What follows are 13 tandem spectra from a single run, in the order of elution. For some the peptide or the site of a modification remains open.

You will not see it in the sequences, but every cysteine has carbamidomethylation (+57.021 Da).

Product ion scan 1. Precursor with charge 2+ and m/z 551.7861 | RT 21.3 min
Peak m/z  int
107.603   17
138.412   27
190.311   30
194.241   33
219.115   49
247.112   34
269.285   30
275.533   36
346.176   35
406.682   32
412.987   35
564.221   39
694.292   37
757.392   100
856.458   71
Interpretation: M[Oxidation]VSHSELRK
ID confidence: 0.60
Other candidates: something else (0.40)
Interpreted peaks: y7 = 856.458; a2 = 219.115; b2 = 247.112

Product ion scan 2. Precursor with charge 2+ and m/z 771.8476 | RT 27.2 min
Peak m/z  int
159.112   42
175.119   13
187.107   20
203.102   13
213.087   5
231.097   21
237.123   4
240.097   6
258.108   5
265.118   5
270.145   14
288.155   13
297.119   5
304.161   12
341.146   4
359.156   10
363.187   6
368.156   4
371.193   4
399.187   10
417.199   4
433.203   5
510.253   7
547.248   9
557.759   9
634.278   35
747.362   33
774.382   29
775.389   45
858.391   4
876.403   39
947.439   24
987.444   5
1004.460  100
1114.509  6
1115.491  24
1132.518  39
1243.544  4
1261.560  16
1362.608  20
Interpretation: [Acetyl]-SQGPPTGESSEPEAK
ID confidence: 0.60
Other candidates: something else (0.40)
Interpreted peaks: y8 = 876.403; y7 = 747.362; y11-NH3²⁺ = 557.759; b2-H2O = 240.097; y11-NH3 = 1114.509; b3-H2O = 297.119; b2 = 258.108; y8-H2O = 858.391

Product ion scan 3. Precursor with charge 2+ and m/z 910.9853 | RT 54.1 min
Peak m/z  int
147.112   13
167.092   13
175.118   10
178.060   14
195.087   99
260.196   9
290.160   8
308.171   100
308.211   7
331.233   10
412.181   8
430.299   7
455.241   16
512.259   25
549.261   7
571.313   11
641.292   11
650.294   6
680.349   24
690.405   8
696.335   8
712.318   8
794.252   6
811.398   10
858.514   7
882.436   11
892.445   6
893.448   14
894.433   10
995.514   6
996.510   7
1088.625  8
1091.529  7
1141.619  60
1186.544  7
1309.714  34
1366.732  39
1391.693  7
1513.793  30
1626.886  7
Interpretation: GHLFGPAPGEQTQAVAIK
ID confidence: 0.99
Other candidates: none
Interpreted peaks: b3 = 308.171; b2 = 195.087; y11 = 1141.619; y14 = 1366.732; y13 = 1309.714; y15 = 1513.793; b5 = 512.259; b7 = 680.349; b4 = 455.241; a2 = 167.092; y1 = 147.112; internal-PGEQTQ = 641.292; y11²⁺ = 571.313; y3 = 331.233; y2 = 260.196; internal-PGEQ = 412.181; b3-H2O = 290.160; b14²⁺ = 696.335; y16 = 1626.886; b11 = 1091.529; y8 = 858.514; y4 = 430.299

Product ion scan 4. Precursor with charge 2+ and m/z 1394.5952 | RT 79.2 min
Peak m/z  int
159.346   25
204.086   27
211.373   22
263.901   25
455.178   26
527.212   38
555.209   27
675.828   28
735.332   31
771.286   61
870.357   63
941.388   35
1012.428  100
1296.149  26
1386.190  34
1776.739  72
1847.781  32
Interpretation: CWAHSEVAAPCALENEDICQWNK
ID confidence: 0.90
Other candidates: none
Interpreted peaks: b9 = 1012.428; y14 = 1776.739; b7 = 870.357; b6 = 771.286; b8 = 941.388; y15 = 1847.781; y5 = 735.332; b4 = 555.209

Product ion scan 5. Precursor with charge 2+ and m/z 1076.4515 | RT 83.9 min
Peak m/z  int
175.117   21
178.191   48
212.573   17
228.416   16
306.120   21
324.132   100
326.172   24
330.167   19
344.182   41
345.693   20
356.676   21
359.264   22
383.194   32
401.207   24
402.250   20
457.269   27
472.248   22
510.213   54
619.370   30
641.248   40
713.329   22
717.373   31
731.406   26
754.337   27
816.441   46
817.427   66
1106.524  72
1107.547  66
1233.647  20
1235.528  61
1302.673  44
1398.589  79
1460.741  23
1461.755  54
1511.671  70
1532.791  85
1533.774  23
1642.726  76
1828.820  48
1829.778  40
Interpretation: ADHWMLYECESPWAGGSR
ID confidence: 0.90
Other candidates: none
Interpreted peaks: b3 = 324.132; y12 = 1398.589; y14 = 1642.726; y13 = 1511.671; y11 = 1235.528; b4 = 510.213; y15 = 1828.820; b5 = 641.248; b6 = 754.337; y7-NH3 = 713.329; b3-H2O = 306.120; y1 = 175.117

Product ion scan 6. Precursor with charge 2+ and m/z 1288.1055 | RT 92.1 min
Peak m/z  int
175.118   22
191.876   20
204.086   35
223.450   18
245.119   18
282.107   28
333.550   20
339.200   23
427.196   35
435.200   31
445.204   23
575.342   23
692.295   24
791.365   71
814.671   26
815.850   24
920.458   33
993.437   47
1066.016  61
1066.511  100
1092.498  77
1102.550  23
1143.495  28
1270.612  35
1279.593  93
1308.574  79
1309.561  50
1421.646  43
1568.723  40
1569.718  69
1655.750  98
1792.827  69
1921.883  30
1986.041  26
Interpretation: GAQSTPIQHSFLTDVSDVQEMER
ID confidence: 0.99
Other candidates: none
Interpreted peaks: y18²⁺ 13C = 1066.511; y14 = 1655.750; p-NH3²⁺ = 1279.593; y11 = 1308.574; y9 = 1092.498; y6 = 791.365; y13 13C = 1569.718; y15 = 1792.827; y18²⁺ = 1066.016; y8 = 993.437; y12 = 1421.646; y13 = 1568.723; b5-H2O = 427.196; b9 = 920.458; y3 = 435.200; y5 = 692.295; b5 = 445.204; internal-PIQ = 339.200; y1 = 175.118

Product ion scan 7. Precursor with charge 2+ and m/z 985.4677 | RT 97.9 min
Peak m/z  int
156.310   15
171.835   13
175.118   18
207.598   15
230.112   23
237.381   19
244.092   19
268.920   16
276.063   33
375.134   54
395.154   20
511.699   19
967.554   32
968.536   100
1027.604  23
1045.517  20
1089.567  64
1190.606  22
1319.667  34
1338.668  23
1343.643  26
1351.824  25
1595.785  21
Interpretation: CDVYIETPDTGGVFIAGR
ID confidence: 0.90
Other candidates: none
Interpreted peaks: y11 = 1089.567; b3 = 375.134; y13 = 1319.667; b2 = 276.063; y12 = 1190.606; y15 = 1595.785; y1 = 175.118

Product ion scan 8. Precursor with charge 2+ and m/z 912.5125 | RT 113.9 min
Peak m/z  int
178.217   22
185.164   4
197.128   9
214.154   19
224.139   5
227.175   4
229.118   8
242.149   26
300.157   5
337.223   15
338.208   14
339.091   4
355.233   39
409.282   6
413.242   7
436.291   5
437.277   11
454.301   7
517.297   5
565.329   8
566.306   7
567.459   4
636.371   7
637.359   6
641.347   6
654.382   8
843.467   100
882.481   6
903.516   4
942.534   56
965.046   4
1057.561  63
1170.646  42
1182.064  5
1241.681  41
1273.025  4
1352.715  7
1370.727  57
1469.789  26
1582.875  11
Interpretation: QLLVEAIDVPAGTATLGR
ID confidence: 0.90
Other candidates: none
Interpreted peaks: y9 = 843.467; y11 = 1057.561; y14 = 1370.727; y10 = 942.534; y12 = 1170.646; y13 = 1241.681; b3 = 355.233; b2 = 242.149; y15 = 1469.789; a2 = 214.154; b3-H2O = 337.223; b3-NH3 = 338.208; y16 = 1582.875; b4-NH3 = 437.277; internal-VP = 197.128; b6 = 654.382; internal-VE = 229.118; b5-H2O = 565.329; y14-H2O = 1352.715; b4 = 454.301; b6-H2O = 636.371; internal-LVEA = 413.242; b6-NH3 = 637.359; b2-H2O = 224.139; b4-H2O = 436.291; internal-VEA = 300.157; internal-LL = 227.175

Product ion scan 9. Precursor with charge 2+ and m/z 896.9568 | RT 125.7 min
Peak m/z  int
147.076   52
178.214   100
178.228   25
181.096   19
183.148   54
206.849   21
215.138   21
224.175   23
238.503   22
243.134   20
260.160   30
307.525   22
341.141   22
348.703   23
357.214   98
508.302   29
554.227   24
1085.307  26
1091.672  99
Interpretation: EIYQTQGIFLDQPLQ
ID confidence: 0.90
Other candidates: none
Interpreted peaks: y3 = 357.214; y1 = 147.076; y2 = 260.160; a2 = 215.138; b2 = 243.134

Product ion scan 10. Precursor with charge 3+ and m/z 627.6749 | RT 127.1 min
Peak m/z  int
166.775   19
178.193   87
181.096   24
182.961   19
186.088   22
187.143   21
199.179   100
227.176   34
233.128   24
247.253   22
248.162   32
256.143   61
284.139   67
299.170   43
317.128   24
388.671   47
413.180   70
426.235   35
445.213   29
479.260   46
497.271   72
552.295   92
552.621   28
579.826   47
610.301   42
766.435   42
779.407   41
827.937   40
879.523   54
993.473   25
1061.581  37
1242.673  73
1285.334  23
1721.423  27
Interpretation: ILPWEPEHLILEYTK
ID confidence: 0.90
Other candidates: none
Interpreted peaks: a2 = 199.179; y10 = 1242.673; internal-PWE = 413.180; y7 = 879.523; y6 = 766.435; y12²⁺ = 779.407; y13²⁺ = 827.937; b2 = 227.176; y2 = 248.162

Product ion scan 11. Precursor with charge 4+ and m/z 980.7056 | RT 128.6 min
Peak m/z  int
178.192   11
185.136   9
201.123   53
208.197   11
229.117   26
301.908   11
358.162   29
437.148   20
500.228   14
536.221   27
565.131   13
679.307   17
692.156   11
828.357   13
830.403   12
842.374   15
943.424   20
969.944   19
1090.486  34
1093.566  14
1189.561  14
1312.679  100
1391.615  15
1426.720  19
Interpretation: DLEAADAAALQAGNGEEEILPHCNLQVFTYTCDVGK
ID confidence: 0.90
Other candidates: none
Interpreted peaks: a2 = 201.123; y9 = 1090.486; b3 = 358.162; b2 = 229.117; y8 = 943.424; y16²⁺ = 969.944; y6 = 679.307; y7 = 842.374; y10 = 1189.561; b5 = 500.228; b9 = 828.357

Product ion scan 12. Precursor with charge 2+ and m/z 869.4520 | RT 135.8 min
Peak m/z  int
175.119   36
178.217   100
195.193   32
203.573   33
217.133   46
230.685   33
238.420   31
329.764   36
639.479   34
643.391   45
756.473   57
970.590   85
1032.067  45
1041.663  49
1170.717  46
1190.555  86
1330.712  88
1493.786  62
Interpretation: FPYCEATLLQQLVR
ID confidence: 0.90
Other candidates: none
Interpreted peaks: y11 = 1330.712; y8 = 970.590; y12 = 1493.786; y6 = 756.473; a2 = 217.133; y5 = 643.391; y1 = 175.119

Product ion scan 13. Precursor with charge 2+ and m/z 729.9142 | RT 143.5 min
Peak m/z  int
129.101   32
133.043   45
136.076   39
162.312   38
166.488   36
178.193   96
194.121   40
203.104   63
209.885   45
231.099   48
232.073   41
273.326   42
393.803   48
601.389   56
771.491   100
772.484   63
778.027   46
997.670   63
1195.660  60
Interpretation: TECALLGLLLDLK
ID confidence: 0.90
Other candidates: none
Interpreted peaks: y7 = 771.491; y9 = 997.670; a2 = 203.104; y5 = 601.389; b2 = 231.099; imm. C(cam) = 133.043; y1-H2O = 129.101

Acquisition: The sample under study is from Homo sapiens. Label-free quantitative proteomics of organelle (mitochondria)-enriched fractions of retinal pigment epithelium from human donor eyes, comparing donors without AMD (Minnesota Grading System stage 1) with donors with early AMD (stage 2). The aim is to find dysregulation of the RPE mitochondrial proteome during the transition from healthy aging to early AMD. The enzyme used for digestion was trypsin. Spectra from Orbitrap Fusion Lumos.